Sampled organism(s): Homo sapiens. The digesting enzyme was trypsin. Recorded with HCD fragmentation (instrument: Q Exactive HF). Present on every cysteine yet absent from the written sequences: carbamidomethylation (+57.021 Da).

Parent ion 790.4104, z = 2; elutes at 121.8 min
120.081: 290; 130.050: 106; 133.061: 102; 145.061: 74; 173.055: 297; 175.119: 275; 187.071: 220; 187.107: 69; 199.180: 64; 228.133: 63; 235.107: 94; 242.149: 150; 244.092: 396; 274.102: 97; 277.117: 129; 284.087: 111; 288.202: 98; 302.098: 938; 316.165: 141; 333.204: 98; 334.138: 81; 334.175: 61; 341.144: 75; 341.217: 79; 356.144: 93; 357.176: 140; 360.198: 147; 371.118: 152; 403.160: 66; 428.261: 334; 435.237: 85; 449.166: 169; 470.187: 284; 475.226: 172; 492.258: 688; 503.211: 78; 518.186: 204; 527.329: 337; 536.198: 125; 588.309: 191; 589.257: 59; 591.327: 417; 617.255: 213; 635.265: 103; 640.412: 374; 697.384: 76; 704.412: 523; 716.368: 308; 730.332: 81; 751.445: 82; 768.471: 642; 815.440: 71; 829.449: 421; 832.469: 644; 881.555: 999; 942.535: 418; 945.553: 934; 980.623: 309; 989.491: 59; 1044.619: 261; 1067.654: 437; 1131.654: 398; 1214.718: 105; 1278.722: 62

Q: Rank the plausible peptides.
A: DGEFSVLQLVGM(+15.99)LR [firm]

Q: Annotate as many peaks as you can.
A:
mz,ion
175.119,y1
288.202,y2
435.237,y3
492.258,y4
591.327,y5
704.412,y6
832.469,y7
945.553,y8
1044.619,y9
1131.654,y10
1278.722,y11
173.055,b2
302.098,b3
449.166,b4
536.198,b5
635.265,b6
989.491,b9
428.261,y4-CH4SO
527.329,y5-CH4SO
640.412,y6-CH4SO
768.471,y7-CH4SO
815.440,y7-NH3
881.555,y8-CH4SO
980.623,y9-CH4SO
1067.654,y10-CH4SO
1214.718,y11-CH4SO
284.087,b3-H2O
518.186,b5-H2O
617.255,b6-H2O
730.332,b7-H2O
145.061,a2
274.102,a3
187.071,internal GE
187.107,internal SV
235.107,internal FS
242.149,internal LQ
277.117,internal EF
316.165,internal FSV-H2O
334.138,internal GEF
334.175,internal FSV
341.217,internal VLQ
120.081,immonium F

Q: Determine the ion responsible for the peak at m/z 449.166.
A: The ion observed at m/z 449.166 is b4. It represents the first 4 residues (DGEF), charge 1+.

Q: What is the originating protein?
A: Ephrin type-A receptor 2 (EPHA2, P29317), residues 708 to 721.